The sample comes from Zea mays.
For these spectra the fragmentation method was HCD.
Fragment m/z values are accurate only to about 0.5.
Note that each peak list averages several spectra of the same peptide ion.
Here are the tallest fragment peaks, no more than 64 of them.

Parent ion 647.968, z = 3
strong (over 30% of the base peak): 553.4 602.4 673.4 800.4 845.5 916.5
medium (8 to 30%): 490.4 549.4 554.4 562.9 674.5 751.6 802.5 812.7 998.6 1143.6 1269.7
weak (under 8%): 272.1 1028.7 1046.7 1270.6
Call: SC(cam)ALRPDPEAGDALC(cam)PGR
Estimated confidence: 90%
Modified residues: carbamidomethylation on C2 and carbamidomethylation on C15; Calculated mass: 1940.8833 Da; Bond coverage: 6 of 17
Ion assignments:
mz,ion
549.4,b10++
562.9,y11-H2O++
602.4,y5+
673.4,y6+
674.5,y6+ M+1
800.4,b7+
812.7,y15++
845.5,y8+
916.5,y9+
998.6,a9+
1269.7,b12+
1270.6,b12+ M+1